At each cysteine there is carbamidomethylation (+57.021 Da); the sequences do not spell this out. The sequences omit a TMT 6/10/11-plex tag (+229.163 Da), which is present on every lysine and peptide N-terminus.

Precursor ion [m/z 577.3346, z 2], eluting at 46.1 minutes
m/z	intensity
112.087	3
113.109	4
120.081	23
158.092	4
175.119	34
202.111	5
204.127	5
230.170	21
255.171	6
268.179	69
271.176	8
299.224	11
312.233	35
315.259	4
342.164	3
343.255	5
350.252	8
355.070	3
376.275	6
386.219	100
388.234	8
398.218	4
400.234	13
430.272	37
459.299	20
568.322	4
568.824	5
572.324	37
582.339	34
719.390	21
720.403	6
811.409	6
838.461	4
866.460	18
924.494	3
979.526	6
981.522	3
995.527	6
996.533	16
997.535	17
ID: INDFFLR (confidence 99%)
Elemental formula: C52[13C]4H85N12[15N]O13
Precursor mass error: +4.5 ppm
Intensity explained: 37%
Cleavages seen: 5 of 6
Fragment matches: imm. R-17 (112.087), imm. F (120.081), y1-17 (158.092), y1 (175.119), cleaved tag (230.170), y2-17 (271.176), a1 (315.259), b1 (343.255), prec-18^2+ (568.322), prec-17^2+ (568.824), b3 (572.324), y4 (582.339), b4 (719.390), y6 (811.409), a5 (838.461), b5 (866.460)

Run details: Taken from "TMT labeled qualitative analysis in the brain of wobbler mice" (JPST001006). This one is from Mus musculus. The sample: material: brain; tmt mix: wobbler and wild type; fraction: 5. Proteolytic enzyme: trypsin. What were the spectra measured on? Q Exactive.